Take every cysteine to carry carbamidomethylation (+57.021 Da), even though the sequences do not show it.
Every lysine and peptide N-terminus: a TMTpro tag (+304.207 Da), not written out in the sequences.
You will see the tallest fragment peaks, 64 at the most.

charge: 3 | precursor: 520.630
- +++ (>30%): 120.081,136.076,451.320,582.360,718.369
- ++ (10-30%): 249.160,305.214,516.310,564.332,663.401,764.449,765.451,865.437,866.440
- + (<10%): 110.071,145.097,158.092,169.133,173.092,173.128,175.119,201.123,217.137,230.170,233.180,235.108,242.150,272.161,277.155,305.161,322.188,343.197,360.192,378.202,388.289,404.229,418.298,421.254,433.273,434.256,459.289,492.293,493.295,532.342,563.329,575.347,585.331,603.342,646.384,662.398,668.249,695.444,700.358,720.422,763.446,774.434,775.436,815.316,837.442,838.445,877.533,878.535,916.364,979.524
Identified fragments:
451.32,y1 +K
582.36,y2 +M
695.44,y3 +L
459.29,b2 +PG
516.31,b3 +G
603.34,b4 +S
718.37,b5 +D
865.44,b6 +F
585.33,b4-H2O
700.36,b5-H2O
575.35,a4
837.44,a6
120.08,immonium F
305.21,tag ion
Peptide call: PGGSDFLMK (99%)
Calculated mass: 1558.8674 Da
Explained intensity: 54%
Precursor neutral mass: 1558.868 Da

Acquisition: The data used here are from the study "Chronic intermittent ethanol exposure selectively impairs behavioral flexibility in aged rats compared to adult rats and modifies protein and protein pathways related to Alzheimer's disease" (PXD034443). Organism of origin: Rattus norvegicus. The sample: material: hippocampus; time: young adult (8 weeks old at start); tmt mix: ethanol gavage and water gavage rats; fraction: 8. The protease used was trypsin. Run on Q Exactive HF.